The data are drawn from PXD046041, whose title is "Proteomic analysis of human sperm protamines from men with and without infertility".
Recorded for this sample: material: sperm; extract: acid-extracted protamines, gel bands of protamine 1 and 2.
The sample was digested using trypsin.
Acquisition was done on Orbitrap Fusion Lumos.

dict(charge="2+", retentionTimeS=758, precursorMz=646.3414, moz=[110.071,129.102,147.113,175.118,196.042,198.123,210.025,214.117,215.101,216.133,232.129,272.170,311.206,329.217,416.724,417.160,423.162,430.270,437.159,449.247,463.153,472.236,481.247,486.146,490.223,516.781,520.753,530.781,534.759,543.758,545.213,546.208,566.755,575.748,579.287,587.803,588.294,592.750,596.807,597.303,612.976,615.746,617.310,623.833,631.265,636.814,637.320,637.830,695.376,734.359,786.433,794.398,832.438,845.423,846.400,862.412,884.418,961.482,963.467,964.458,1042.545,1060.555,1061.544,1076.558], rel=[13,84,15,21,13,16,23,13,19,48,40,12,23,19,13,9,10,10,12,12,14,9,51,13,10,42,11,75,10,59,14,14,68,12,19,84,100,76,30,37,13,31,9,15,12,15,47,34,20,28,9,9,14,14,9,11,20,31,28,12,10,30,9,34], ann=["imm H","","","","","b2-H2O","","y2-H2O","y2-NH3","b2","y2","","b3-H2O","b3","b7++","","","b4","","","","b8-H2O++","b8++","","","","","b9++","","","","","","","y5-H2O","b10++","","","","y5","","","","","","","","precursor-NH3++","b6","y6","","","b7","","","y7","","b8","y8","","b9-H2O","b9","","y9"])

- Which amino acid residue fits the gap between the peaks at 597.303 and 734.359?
  Subtraction gives 137.056, which matches the residue mass of histidine (H) (137.059).

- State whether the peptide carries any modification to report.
  No modifications to list.

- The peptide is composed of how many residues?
  11 amino acid residues.

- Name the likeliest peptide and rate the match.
  SKLTQHHEVNV
Probability correct: 99%
Not ruled out: none

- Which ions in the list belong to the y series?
  y2, y5, y6, y7, y8 and y9.